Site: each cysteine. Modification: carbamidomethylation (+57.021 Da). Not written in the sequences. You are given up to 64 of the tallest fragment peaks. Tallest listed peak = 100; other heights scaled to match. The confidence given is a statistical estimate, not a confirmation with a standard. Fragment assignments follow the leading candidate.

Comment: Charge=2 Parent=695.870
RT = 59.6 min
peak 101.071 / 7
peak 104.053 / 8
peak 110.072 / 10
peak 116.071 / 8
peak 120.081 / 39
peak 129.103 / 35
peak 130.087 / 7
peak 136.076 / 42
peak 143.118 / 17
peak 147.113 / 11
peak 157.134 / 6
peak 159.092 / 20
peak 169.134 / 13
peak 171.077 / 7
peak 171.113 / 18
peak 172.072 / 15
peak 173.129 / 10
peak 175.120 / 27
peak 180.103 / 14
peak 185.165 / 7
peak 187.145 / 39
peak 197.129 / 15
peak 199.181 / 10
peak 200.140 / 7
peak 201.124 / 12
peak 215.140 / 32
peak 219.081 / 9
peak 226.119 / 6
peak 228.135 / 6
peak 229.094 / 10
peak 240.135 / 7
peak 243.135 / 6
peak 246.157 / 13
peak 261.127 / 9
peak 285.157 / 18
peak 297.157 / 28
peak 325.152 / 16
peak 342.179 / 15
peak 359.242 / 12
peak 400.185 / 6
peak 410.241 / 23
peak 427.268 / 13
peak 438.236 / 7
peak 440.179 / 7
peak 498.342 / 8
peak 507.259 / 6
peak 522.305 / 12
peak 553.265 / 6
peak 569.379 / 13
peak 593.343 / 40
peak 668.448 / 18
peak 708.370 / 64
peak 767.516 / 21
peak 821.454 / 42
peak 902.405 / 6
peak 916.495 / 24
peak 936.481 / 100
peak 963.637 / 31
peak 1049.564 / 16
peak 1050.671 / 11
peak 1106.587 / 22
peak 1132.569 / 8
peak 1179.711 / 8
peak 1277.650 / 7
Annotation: y1 +R at 175.120, y2 +A at 246.157, y3 +I at 359.242, y4 +Y at 522.305, y5 +A at 593.343, y6 +D at 708.370, y7 +I at 821.454, y8 +D at 936.481, y9 +L at 1049.564, y10 +G at 1106.587, y12 +GN at 1277.650, b2 +LG at 171.113, b3 +N at 285.157, b4 +G at 342.179, b4-NH3 at 325.152, b5-NH3 at 438.236, b6-NH3 at 553.265, a2 at 143.118, internal-GN at 172.072, internal-GNG at 229.094, internal-NGLD at 400.185, imm(Y) at 136.076
First choice: LGNGLDIDAYIAR
Probability: 0.99
Next best: none
Modifications: none
Calculated mass: 1389.7252 Da
Explained intensity: 47%
Bond coverage: 12 of 12
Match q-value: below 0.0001
Order not shown by the fragments: none

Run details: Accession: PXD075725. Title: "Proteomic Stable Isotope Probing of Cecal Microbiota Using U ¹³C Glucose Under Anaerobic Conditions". Sample details: organism: mouse cecal microbiota; treatment: 100% U-13C glucose labelling; medium: deoxygenated M9 medium with 0.3 g/L sodium thioglycolate; setting: anaerobic incubation. The proteins were cleaved with trypsin. The instrument was Orbitrap Fusion Lumos, and the fragmentation method was HCD.